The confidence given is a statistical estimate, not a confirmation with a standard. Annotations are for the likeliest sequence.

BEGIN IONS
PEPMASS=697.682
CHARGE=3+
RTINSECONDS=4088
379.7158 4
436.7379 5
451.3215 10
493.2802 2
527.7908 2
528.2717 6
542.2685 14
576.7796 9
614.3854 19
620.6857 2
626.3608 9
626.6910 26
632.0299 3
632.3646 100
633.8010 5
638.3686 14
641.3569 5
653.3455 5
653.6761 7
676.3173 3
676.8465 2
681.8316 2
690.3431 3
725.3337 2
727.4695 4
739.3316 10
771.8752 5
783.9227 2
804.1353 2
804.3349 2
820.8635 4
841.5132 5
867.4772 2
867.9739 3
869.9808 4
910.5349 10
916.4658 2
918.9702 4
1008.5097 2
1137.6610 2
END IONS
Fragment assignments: [(451.3215, "y1"), (614.3854, "y2"), (727.4695, "y3"), (841.5132, "y4"), (1008.5097, "y5"), (542.2685, "b6++"), (739.3316, "b9++"), (820.8635, "b10++"), (910.5349, "y5-H3PO4"), (1137.6610, "y7-H3PO4"), (379.7158, "b4-H3PO4++"), (436.7379, "b5-H3PO4++"), (493.2802, "b6-H3PO4++"), (576.7796, "b7-H3PO4++"), (633.8010, "b8-H3PO4++"), (690.3431, "b9-H3PO4++"), (771.8752, "b10-H3PO4++")]
Proposed sequence: [TMTpro]-NRNS[Phospho]NIS[Phospho]NLYK[TMTpro]
Probability: 0.99
Formula: C71[13C]14H143N21[15N]4O31P2 | Monoisotopic mass: 2090.0208 Da | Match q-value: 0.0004 | From protein: Protein CINCH (PF3D7_0407800, Q9U0K8) | Precursor neutral mass: 2090.024 Da

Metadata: Source organism: Plasmodium falciparum 3D7. Recorded for this sample: strain: 3D7; material: schizonts; treatment: compound 2 for 2 h then washout for 15 min; extract: phosphopeptides (SMOAC TiO2 and Fe-NTA), high pH reversed-phase fraction; tmt mix: PKG-GFP control, pkg T695A and pkg T695E lines (rapamycin treated), 3 biological x 2 technical replicates; fraction: 4. The protease here was trypsin. Peptides were fragmented with CID and the spectra were recorded on Orbitrap Eclipse.